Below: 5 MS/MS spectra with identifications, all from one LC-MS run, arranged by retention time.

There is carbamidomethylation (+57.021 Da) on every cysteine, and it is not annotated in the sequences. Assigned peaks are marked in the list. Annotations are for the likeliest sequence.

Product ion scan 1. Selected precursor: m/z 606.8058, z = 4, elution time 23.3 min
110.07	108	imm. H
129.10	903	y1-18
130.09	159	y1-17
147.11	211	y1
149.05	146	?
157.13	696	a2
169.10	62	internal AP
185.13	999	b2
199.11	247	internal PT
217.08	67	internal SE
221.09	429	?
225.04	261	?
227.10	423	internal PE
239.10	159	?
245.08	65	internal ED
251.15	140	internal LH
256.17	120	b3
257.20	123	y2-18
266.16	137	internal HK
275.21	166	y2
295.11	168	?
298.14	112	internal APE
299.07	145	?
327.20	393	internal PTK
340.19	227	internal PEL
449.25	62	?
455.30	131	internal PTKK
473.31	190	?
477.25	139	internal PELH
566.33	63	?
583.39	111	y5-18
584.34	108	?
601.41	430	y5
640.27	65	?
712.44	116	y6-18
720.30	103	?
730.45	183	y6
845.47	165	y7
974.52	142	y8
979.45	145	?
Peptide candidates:
1) IAAPELHKGDSDSEEDEPTKKK [high, 90%]

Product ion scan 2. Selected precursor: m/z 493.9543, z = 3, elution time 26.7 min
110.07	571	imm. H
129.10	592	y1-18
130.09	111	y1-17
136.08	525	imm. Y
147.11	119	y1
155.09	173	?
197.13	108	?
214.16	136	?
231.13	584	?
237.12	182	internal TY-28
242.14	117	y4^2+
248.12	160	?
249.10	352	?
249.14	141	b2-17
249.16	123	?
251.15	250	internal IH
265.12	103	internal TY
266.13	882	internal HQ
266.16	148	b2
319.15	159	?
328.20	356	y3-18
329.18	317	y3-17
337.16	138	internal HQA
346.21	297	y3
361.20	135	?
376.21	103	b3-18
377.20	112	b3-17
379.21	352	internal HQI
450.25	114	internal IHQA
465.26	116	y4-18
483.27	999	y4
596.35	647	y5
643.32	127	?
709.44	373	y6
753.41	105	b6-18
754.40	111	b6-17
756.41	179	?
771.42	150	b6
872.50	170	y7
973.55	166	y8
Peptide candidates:
1) KHQITYLIHQAK [very high, 99%]

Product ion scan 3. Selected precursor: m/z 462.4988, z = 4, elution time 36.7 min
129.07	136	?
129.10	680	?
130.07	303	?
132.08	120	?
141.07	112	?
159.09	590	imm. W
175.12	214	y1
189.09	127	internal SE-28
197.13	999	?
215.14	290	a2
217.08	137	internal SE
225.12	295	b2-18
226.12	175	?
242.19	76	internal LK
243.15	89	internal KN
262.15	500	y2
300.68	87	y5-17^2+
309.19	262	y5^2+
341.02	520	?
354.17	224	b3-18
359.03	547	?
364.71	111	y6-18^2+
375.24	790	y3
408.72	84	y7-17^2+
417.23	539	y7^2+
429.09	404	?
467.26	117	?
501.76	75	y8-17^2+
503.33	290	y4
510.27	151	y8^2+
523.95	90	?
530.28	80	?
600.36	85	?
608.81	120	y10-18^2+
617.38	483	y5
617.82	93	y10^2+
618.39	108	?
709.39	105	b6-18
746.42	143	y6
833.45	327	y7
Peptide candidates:
1) ELELKNTWSENKLSR [very high, 99%]

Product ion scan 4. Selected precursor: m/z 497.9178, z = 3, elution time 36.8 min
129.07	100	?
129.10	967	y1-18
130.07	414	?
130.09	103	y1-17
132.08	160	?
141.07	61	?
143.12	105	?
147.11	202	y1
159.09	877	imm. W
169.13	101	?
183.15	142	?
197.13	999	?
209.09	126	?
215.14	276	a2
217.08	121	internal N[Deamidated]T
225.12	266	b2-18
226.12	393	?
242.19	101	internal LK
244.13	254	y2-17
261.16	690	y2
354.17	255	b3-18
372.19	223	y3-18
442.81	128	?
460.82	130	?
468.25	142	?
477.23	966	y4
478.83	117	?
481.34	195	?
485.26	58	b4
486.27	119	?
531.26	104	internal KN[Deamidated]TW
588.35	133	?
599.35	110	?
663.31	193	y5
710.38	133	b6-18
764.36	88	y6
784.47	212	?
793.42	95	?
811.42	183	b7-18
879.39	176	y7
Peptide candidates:
1) ELELKN[Deamidated]TWSENK [very high, 99%]

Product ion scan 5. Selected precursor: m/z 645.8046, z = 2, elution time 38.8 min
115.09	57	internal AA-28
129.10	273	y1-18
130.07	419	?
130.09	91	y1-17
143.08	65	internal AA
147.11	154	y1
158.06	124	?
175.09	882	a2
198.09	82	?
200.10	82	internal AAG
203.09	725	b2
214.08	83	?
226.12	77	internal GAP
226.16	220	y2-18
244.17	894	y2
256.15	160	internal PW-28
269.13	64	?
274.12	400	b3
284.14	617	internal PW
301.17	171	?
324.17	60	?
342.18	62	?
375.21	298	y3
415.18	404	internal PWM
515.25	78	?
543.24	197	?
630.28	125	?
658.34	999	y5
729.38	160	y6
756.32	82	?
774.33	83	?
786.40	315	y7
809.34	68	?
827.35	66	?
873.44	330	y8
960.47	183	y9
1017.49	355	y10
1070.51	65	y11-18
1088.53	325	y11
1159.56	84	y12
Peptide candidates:
1) MAAGSSGAPWMPK [very high, 99%]

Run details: Sample species: Homo sapiens. Proteolysis: trypsin. Fragmentation was done with HCD.